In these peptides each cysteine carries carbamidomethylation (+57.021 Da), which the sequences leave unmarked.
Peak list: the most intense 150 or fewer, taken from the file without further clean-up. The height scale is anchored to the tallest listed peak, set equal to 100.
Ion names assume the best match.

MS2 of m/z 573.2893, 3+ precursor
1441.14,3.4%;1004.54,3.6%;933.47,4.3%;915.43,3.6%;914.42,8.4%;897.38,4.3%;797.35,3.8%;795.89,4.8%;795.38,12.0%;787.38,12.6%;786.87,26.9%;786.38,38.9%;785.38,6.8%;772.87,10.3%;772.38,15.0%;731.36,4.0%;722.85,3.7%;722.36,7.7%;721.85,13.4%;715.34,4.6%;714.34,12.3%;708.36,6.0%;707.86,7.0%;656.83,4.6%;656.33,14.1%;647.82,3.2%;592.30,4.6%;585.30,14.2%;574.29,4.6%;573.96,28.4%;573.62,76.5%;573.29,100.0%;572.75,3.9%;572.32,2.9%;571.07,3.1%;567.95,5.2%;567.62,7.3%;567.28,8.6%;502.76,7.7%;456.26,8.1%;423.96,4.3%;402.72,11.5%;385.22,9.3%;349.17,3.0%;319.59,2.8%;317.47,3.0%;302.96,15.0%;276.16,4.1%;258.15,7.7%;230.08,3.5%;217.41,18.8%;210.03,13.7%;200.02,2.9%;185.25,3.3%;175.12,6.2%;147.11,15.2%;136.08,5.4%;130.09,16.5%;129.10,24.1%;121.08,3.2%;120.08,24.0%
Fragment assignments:
- 147.11: y(1)
- 276.16: y(2)
- 402.72: y(6)++
- 933.47: y(7)
- 502.76: y(8)++
- 567.28: y(9)++
- 385.22: b(3)
- 456.26: b(4)
- 585.30: b(5)
- 714.34: b(6)
- 785.38: b(7)
- 914.42: b(8)
- 592.30: b(10)++
- 656.33: b(11)++
- 721.85: b(12)++
- 786.38: b(13)++
- 129.10: y(1)-H2O
- 130.09: y(1)-NH3
- 258.15: y(2)-H2O
- 772.38: y(13)-H2O++
- 897.38: b(8)-NH3
- 647.82: b(11)-NH3++
- 573.29: prec+++
- 573.62: prec+++ 13C
- 573.96: prec+++ 13C2
- 574.29: prec+++ 13C3
- 656.83: b(11)++ 13C
- 715.34: b(6) 13C
- 722.36: b(12)++ 13C
- 772.87: y(13)-H2O++ 13C
- 915.43: b(8) 13C
Shortlist:
* RLDAEEAEIRQMEK (99%)
PTMs: none | Formula: C70H120N22O26S | Share of listed intensity explained: 69% | Protein: Centrosome-associated protein 350 (CEP350, Q5VT06) | Taxon: Homo sapiens | Observed mass: 1716.846 Da | Stretches of unproven order: R1-D3, I9-R10

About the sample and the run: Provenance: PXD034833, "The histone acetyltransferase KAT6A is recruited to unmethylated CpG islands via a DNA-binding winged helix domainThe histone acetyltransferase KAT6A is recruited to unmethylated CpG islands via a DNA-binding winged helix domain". Derived from Homo sapiens. Experimental condition: strain: HEK293; material: cells; extract: FLAG immunoprecipitation. The digest was prepared with trypsin. The fragmentation method was HCD, and the measurements were made on Q Exactive HF.